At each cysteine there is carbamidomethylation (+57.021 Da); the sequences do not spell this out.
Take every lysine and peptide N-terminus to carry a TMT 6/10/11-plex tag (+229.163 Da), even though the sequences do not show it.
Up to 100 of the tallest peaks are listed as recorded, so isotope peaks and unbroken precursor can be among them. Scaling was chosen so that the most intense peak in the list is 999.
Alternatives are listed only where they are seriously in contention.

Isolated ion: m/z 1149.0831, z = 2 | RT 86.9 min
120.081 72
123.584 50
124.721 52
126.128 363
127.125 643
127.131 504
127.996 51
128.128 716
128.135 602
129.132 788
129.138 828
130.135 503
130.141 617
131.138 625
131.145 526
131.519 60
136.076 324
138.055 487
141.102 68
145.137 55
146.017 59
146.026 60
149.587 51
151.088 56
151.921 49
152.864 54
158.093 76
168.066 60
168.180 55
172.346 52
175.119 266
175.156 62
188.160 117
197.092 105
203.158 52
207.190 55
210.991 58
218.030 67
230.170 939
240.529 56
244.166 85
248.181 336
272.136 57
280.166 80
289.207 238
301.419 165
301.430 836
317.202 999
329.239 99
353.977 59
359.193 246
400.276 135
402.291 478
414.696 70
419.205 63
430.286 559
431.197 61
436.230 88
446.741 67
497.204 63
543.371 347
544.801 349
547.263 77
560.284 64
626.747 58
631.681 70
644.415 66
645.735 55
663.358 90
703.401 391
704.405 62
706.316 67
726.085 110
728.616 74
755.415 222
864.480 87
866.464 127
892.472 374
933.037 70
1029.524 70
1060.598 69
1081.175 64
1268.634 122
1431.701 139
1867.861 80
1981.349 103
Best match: SIICYYNTYQVVQFNR
Posterior probability: 0.99
Alternatives: n/a
Theoretical neutral mass: 2296.1513 Da | Matched intensity: 67% | Bonds covered: 9 of 15 | Protein's organism: Mus musculus | Neutral mass: 2296.152 Da | Order taken from the database: N7-V11, V12-Q13, F14-N15
Fragment matches:
immonium F	120.08
tag reporter	126.13
tag reporter	127.13
tag reporter	127.13
tag reporter	128.13
tag reporter	128.14
tag reporter	129.13
tag reporter	129.14
tag reporter	130.14
tag reporter	130.14
tag reporter	131.14
tag reporter	131.15
immonium Y	136.08
y1-NH3	158.09
y1	175.12
whole tag	230.17
y2-NH3	272.14
a1	289.21
b1	317.20
a2	402.29
y3-NH3	419.21
b2	430.29
y3	436.23
b3	543.37
y4-NH3	547.26
y5	663.36
b4	703.40
b4+i	704.41
b5	866.46
b6	1029.52
y10	1268.63
y11	1431.70

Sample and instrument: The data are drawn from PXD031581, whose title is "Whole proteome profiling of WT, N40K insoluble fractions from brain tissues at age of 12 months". The material is from Mus musculus. Sample details: run type: fraction series; material: hippocampus; time: 12 months of age; extract: RIPA-insoluble fraction (8 M urea, 2% SDS); tmt mix: wild type and N40K transgenic; fraction: 32. Protein digestion was performed with trypsin. Acquisition: HCD on Q Exactive HF.